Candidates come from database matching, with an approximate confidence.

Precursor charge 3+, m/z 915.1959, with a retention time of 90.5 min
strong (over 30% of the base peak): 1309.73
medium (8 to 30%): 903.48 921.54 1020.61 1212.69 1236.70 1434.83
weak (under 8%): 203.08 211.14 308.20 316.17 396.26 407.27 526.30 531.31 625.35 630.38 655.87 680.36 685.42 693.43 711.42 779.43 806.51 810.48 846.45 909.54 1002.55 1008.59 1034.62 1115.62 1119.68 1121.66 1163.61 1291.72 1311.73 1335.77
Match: MALPIGKPTVLDVVPPLVGTDVPSTVK
How sure: very strong
Modifications: none | Formula: C126H215N29O36S | Calculated mass: 2742.5605 Da | Precursor mass error: +1.9 ppm | Matched intensity: 76% | Bonds covered: 16 of 26 | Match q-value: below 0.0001
Peak labels: [(203.08, "b2"), (211.14, "internal LP"), (308.20, "internal PPL"), (316.17, "b3"), (396.26, "internal PIGK"), (407.27, "internal VPPL"), (526.30, "b5"), (531.31, "y5"), (625.35, "internal PTVLDV"), (630.38, "y6"), (711.42, "b7"), (846.45, "y8"), (903.48, "y9"), (1002.55, "y10"), (1008.59, "b10"), (1115.62, "y11"), (1121.66, "b11"), (1212.69, "y12"), (1236.70, "b12"), (1291.72, "y13-18"), (1309.73, "y13"), (1335.77, "b13"), (1434.83, "b14")]

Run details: Derived from Sordaria macrospora. Recorded for this sample: strain: R19027 (wild type); genotype: wild type; genome: PRJNA391581; material: mycelium; time: 7 days; medium: BMM liquid medium; method: trypsin digestion, pH 8. Protease: trypsin.